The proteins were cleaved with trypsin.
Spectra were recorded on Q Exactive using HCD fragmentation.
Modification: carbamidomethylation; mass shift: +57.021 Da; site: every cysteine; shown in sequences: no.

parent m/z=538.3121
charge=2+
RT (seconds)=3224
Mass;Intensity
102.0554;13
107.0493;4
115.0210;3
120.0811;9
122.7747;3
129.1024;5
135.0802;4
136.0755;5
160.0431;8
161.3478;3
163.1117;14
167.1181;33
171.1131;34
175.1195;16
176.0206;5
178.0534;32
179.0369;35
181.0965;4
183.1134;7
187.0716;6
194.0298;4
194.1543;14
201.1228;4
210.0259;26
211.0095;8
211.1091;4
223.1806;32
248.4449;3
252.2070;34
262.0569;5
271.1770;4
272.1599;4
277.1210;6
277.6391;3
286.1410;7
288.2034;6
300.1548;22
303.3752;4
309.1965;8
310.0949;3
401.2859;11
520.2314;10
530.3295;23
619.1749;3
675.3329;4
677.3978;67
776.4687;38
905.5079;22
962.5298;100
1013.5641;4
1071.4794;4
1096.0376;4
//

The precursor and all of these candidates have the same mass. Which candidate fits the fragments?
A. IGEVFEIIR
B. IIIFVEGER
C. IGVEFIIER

Result: A, IGEVFEIIR.

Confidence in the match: firm
Peak labels: y8 at 962.5298, y5 at 677.3978, y6 at 776.4687, b2 at 171.1131, y4 at 530.3295, b3 at 300.1548, y7 at 905.5079, y1 at 175.1195, E immonium at 102.0554, y3 at 401.2859, F immonium at 120.0811, internal GEV at 286.1410, internal GE at 187.0716, y2 at 288.2034, y2-NH3 at 271.1770, b6 at 675.3329, a3 at 272.1599